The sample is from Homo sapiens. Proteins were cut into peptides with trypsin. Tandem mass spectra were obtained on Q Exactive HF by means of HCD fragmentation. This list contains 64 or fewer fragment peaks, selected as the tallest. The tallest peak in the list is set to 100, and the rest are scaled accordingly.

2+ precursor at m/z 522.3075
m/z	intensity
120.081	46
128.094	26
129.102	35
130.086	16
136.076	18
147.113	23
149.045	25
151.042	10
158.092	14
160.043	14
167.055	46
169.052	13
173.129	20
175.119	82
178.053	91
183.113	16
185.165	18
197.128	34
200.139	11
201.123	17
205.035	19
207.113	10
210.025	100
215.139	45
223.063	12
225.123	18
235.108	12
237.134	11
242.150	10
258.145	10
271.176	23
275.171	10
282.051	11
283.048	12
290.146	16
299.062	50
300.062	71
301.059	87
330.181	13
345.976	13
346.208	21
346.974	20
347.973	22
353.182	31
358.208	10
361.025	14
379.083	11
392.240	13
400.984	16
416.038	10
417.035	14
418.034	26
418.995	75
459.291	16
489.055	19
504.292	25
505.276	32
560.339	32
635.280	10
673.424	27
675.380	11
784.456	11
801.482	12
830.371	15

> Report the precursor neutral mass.
1042.600 Da [(m/z − 1.00728) × 2].

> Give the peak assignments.
  147.113 y1 +K
  275.171 y2 +Q
  346.208 y3 +A
  459.291 y4 +L
  560.339 y5 +T
  673.424 y6 +L
  801.482 y7 +Q
  129.102 y1-H2O
  130.086 y1-NH3
  258.145 y2-NH3
  784.456 y7-NH3
  392.240 y7-H2O^2
  225.123 b2-H2O
  353.182 b3-H2O
  215.139 a2

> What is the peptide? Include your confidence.
ELQLTLAQK
Confidence: 99%

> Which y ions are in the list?
y1, y2, y3, y4, y5, y6 and y7.

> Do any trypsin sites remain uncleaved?
No.

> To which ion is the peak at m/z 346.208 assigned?
At m/z 346.208 the ion is y3, which denotes the last 3 residues (AQK), charge 1+.